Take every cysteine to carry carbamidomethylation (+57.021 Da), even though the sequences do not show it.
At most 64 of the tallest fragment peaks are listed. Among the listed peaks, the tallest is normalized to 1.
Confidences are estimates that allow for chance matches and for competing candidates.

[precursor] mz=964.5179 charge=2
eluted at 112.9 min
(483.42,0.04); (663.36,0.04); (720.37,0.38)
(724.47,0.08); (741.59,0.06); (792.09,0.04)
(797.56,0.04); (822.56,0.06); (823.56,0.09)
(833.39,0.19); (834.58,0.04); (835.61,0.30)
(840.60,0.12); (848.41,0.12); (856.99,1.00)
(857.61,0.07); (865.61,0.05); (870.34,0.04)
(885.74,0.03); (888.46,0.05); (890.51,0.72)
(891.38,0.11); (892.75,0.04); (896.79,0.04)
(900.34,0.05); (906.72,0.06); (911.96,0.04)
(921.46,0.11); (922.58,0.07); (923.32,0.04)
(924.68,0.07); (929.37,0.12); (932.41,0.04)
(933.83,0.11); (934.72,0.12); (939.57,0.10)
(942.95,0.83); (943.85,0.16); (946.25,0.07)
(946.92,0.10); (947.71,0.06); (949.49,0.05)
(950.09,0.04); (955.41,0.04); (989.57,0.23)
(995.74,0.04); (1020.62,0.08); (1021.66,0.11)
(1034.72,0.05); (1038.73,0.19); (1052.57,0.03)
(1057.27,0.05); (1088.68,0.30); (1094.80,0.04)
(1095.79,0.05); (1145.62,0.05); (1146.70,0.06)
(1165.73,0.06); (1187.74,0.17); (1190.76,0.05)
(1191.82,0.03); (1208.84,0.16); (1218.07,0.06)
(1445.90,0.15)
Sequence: TNPGLSK[Carbamyl]VVVGLGWDTNK
Probability correct: 0.90
Other possibilities: none
Monoisotopic mass: 1927.0163 Da
Explained intensity: 56%
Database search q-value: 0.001
Residues the ladder does not order: T1-N2, P3-L5, S6-K7, W14-K18
Annotation: y16(2+) 856.99; y8 890.51; y6 720.37; y10 1088.68; y9 989.57; b10 1038.73; y7 833.39; y11 1187.74; b12 1208.84; y13 1445.90; b8 840.60; b10-NH3 1021.66; y8+i 891.38; b9 939.57; b8-NH3 823.56; b10-H2O 1020.62; b7-NH3 724.47; b7 741.59; b8-H2O 822.56; b11 1095.79; b12-H2O 1190.76; y5 663.36; y7+i 834.58; b5 483.42

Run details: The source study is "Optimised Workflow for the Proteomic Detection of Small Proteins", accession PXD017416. Sample source (organism): Bacillus subtilis subsp. subtilis str. 168. Recorded for this sample: strain: 168 trp+; material: cells; extract: Lys-C digest; method: LTQ Orbitrap Elite, CID. Fragmented by CID. Fragment tolerance: 0.5 m/z.